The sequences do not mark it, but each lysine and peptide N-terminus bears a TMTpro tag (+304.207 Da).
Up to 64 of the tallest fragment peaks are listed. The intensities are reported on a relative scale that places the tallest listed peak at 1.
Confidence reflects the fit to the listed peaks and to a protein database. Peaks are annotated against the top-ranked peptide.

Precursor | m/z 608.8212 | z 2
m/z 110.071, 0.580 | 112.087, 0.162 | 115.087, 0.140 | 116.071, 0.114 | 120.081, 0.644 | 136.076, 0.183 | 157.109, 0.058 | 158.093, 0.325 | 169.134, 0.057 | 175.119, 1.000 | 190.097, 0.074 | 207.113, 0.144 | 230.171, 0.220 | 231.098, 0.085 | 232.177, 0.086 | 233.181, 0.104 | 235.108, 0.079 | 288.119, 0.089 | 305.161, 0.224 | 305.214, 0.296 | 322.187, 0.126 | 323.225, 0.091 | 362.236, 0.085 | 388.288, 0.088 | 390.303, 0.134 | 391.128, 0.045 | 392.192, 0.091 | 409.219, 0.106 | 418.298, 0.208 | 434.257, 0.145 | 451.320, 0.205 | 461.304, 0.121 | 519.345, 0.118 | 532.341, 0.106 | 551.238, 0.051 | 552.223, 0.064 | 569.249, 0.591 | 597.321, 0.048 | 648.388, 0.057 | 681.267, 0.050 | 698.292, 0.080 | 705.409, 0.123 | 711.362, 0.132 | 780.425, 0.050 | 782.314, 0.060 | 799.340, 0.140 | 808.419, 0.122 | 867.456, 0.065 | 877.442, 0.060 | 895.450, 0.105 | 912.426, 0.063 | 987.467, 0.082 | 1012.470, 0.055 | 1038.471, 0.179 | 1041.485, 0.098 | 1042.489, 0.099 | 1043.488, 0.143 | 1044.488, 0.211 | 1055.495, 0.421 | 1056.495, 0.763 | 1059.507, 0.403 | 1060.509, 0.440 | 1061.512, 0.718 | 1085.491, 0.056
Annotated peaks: 175.119 -> y1, 322.187 -> y2, 409.219 -> y3, 569.249 -> y5, 698.292 -> y6, 799.340 -> y7, 418.298 -> b1, 519.345 -> b2, 648.388 -> b3, 705.409 -> b4, 808.419 -> b5, 895.450 -> b6, 157.109 -> y1-18, 158.093 -> y1-17, 305.161 -> y2-17, 392.192 -> y3-17, 551.238 -> y5-18, 552.223 -> y5-17, 681.267 -> y6-17, 782.314 -> y7-17, 877.442 -> b6-18, 390.303 -> a1, 780.425 -> a5, 867.456 -> a6, 288.119 -> int(TEG), 391.128 -> int(TEGC), 112.087 -> R-17 immonium, 120.081 -> F immonium, 305.214 -> tag ion
Interpretation: LTEGCSFR
Match confidence: 99%
Could also be: none
Theoretical neutral mass: 1215.6242 Da | Mass error: +3.0 ppm | Explained intensity: 44%

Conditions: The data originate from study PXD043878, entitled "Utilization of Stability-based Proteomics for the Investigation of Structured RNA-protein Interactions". The sample originates from Homo sapiens. Cleavage enzyme: trypsin. Which instrument and fragmentation? Orbitrap Exploris 480 and HCD.